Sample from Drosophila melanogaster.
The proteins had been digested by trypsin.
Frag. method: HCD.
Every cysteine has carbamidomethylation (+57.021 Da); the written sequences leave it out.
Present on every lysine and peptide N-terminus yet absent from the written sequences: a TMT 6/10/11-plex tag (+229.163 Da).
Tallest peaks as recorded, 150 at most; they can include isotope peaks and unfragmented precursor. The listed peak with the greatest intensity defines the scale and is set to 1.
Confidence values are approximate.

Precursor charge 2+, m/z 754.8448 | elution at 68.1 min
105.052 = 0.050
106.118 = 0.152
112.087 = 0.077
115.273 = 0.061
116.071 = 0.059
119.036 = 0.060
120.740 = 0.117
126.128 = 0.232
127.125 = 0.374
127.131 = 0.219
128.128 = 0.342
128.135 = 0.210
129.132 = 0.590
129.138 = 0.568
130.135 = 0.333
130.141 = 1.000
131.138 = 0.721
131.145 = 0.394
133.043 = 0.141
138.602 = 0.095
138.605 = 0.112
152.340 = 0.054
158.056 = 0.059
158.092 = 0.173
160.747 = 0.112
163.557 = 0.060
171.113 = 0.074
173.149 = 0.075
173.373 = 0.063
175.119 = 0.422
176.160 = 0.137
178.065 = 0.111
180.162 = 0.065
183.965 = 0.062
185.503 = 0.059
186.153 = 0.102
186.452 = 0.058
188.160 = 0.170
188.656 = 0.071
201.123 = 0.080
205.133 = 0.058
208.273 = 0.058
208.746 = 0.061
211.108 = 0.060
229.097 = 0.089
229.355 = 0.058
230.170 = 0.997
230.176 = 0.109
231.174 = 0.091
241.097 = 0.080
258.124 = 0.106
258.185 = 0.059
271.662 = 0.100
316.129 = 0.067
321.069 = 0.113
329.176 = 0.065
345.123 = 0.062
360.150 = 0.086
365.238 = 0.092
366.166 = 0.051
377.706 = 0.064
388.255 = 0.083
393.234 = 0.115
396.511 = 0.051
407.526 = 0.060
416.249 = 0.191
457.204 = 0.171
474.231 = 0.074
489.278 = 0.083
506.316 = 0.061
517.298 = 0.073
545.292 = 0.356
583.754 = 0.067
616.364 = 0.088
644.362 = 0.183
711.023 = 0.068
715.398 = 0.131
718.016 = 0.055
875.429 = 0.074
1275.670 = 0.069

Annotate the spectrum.
175.119 y_1 +R, 474.231 y_4 +PSD, 416.249 b_1 +W, 545.292 b_2 +E, 644.362 b_3 +V, 715.398 b_4 +A, 875.429 b_5 +C, 158.092 y_1-NH3, 360.150 y_3-NH3, 457.204 y_4-NH3, 388.255 a_1, 517.298 a_2, 616.364 a_3, 345.123 internal CPS, 112.087 imm. R-NH3, 133.043 imm. C(cam), 230.170 cleaved tag, 126.128 reporter, 127.125 reporter, 127.131 reporter, 128.128 reporter, 128.135 reporter, 129.132 reporter, 129.138 reporter, 130.135 reporter, 130.141 reporter, 131.138 reporter, 131.145 reporter, 231.174 cleaved tag+i

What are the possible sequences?
WEVACCPSDR
Chance of being right: 99%
Other candidates: none in contention

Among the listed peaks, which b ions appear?
b1, b2, b3, b4 and b5.